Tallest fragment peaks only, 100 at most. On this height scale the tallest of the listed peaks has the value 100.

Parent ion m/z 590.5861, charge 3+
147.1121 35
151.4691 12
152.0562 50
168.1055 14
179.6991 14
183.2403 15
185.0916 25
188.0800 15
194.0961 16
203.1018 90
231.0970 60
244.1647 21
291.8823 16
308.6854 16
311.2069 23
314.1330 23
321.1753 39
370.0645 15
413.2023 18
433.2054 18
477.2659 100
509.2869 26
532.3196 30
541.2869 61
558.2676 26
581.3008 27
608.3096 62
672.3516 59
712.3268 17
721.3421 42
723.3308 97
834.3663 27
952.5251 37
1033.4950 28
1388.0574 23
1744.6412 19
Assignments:
mz,ion
147.1121,y1
321.1753,y3
477.2659,y5
608.3096,y6
723.3308,y7
231.0970,b2
834.3663,y8-NH3
1033.4950,y10-H3PO4
581.3008,y11-H3PO4 2+
721.3421,y13-H3PO4 2+
314.1330,b3-H3PO4
413.2023,b4-H3PO4
203.1018,a2
Potential peptides:
1. TET[+79.9663]VKS[+79.9663]LQDMGVSSK [98%]
PTMs: phosphorylation on T3 and phosphorylation on S6
Backbone bonds with an ion: 6 of 14
Stretches of unproven order: T1-E2, T3-Q8, G11-V12

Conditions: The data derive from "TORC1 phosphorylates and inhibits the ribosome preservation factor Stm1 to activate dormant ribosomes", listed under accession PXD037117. Organisms in this study: Saccharomyces cerevisiae and Homo sapiens. The study asks how TORC1 controls dormant ribosomes held by the preservation factor Stm1 under rapamycin or nitrogen starvation, and whether TORC1 phosphorylates Stm1 on re-feeding; the mammalian ortholog SERBP1 is also studied. Sample details: extract: phosphopeptides (Fe(III)-IMAC enrichment). Measurements were performed with Orbitrap Fusion Lumos as the instrument.